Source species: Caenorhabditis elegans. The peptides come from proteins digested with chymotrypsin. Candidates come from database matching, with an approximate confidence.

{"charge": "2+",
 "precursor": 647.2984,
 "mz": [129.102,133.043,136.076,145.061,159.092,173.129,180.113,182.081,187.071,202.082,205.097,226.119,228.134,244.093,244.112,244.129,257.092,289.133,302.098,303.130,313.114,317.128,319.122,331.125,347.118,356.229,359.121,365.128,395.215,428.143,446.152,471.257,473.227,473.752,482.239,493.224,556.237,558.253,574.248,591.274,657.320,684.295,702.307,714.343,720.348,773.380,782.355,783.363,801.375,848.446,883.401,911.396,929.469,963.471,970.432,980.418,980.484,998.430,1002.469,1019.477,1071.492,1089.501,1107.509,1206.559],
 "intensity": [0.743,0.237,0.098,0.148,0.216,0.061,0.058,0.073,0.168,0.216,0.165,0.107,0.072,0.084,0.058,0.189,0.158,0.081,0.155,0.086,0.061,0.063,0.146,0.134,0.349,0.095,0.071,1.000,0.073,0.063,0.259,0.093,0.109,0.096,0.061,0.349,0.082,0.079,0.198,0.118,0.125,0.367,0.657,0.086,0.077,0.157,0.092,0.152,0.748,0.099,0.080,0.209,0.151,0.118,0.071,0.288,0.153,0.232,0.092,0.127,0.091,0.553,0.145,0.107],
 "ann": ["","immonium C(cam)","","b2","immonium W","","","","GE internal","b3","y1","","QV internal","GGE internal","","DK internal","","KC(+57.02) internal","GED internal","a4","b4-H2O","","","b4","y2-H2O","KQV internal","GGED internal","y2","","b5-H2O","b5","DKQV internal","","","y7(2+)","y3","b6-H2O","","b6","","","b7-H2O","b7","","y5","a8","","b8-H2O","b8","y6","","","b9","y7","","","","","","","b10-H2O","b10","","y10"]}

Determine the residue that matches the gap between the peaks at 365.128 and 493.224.
gap=128.096; residue=lysine (K); residue mass=128.095

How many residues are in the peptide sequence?
Length: 11 residues.

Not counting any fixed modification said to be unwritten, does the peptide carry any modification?
Reportable modification: yes; carbamidomethylation on C10.

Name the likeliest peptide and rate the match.
SGGEDKQVKC(+57.02)W [very strong, 99%]